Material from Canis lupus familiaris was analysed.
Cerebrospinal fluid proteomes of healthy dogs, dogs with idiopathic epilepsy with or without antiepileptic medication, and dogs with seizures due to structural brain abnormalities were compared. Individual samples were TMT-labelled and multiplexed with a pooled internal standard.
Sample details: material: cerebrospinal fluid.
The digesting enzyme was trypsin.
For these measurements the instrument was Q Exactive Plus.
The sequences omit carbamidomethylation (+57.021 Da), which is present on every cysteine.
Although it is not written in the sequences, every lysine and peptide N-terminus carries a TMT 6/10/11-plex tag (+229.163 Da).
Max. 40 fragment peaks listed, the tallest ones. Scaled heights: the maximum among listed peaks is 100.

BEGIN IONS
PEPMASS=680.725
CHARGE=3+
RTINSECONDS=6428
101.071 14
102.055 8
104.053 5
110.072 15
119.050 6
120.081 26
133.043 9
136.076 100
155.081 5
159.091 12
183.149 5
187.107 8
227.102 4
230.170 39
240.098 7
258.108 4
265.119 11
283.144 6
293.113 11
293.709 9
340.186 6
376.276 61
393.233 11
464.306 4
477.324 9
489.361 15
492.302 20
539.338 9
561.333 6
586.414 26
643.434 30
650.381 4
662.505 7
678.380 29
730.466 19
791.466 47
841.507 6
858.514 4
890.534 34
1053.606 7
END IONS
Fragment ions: imm(Q) at 101.071 | imm(E) at 102.055 | imm(Y) at 136.076 | int(GP) at 155.081 | imm(W) at 159.091 | tag ion at 230.170 | int(EQ-18) at 240.098 | int(EQ) at 258.108 | int(YE-28) at 265.119 | int(YE) at 293.113 | y3^2+ at 293.709 | y1 at 376.276 | b1 at 393.233 | a2 at 464.306 | y2 at 489.361 | b2 at 492.302 | y3 at 586.414 | y4 at 643.434 | a3 at 650.381 | b3 at 678.380 | y5 at 730.466 | b4 at 791.466 | b5 at 890.534 | b6 at 1053.606
Best match: YVWLVYEQSGPLK
Confidence: firm, 99%
Modified residues: only the fixed ones
Molecular formula: C93[13C]8H152N18[15N]2O24